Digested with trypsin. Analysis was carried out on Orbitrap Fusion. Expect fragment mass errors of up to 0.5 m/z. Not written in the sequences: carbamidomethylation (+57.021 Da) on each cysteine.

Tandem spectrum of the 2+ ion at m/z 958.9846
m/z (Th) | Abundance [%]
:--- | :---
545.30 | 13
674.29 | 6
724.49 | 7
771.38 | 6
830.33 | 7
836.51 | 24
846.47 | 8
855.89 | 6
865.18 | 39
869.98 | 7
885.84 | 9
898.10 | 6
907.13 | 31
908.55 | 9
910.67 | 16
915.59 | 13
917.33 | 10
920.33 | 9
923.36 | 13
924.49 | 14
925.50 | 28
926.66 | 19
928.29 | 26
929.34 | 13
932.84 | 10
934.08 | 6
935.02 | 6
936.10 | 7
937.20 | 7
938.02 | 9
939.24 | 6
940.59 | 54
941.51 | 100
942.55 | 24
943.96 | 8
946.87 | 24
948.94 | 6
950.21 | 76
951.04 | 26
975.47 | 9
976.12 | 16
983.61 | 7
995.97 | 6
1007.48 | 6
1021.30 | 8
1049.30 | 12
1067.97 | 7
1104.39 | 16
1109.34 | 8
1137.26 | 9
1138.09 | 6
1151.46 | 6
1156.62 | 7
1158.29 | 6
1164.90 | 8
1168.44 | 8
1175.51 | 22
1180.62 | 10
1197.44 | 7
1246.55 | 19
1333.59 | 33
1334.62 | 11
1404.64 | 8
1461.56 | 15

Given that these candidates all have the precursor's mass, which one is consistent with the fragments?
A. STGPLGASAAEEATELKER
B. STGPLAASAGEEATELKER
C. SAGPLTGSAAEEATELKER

Answer: A
How many b and y ions does each candidate match? 14 for A, 10 for B and 10 for C.

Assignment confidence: 0.99
Assigned peaks:
m/z 545.30: y4
m/z 674.29: y5
m/z 836.51: y16^2+
m/z 846.47: y7
m/z 855.89: y17-H2O^2+
m/z 865.18: y17^2+
m/z 915.59: y18^2+
m/z 950.21: precursor-H2O^2+
m/z 975.47: y8
m/z 1104.39: y9
m/z 1175.51: y10
m/z 1246.55: y11
m/z 1333.59: y12
m/z 1334.62: y12 13C
m/z 1404.64: y13
m/z 1461.56: y14